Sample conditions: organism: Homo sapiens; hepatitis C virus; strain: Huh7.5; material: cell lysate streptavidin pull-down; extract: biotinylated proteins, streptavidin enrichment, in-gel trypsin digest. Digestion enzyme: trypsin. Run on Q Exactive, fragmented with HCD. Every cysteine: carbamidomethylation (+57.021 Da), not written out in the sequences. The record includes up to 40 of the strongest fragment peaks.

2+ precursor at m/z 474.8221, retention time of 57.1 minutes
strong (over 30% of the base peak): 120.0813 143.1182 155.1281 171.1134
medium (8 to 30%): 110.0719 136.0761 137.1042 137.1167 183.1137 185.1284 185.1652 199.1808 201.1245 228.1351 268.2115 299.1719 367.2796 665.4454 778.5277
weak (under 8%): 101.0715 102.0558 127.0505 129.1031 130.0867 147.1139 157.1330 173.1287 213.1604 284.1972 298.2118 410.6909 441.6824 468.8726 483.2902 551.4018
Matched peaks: y1+ +K[Label:13C(6)15N(2)] (155.1281) | y2+ +I (268.2115) | y3+ +V (367.2796) | y5+ +AI (551.4018) | y6+ +N (665.4454) | y7+ +L (778.5277) | b2+ +GL (171.1134) | b3+ +L (284.1972) | y1-H2O+ (137.1167) | a2+ (143.1182) | internal AI-CO (157.1330) | internal AI (185.1284) | internal IV-CO (185.1652) | internal IV (213.1604) | internal LN (228.1351) | internal LNA (299.1719)
What it could be: {"GLLNAIVIK[Label:13C(6)15N(2)]": "99%"}
Formula: C38[13C]6H81N9[15N]2O11
Mass error: +3.9 ppm
Protein match: Ornithine aminotransferase, mitochondrial (OAT, P04181)
Protein positions: 375-383
Measured neutral mass: 947.630 Da
Residues whose order the peaks leave open: G1-L2, A5-I6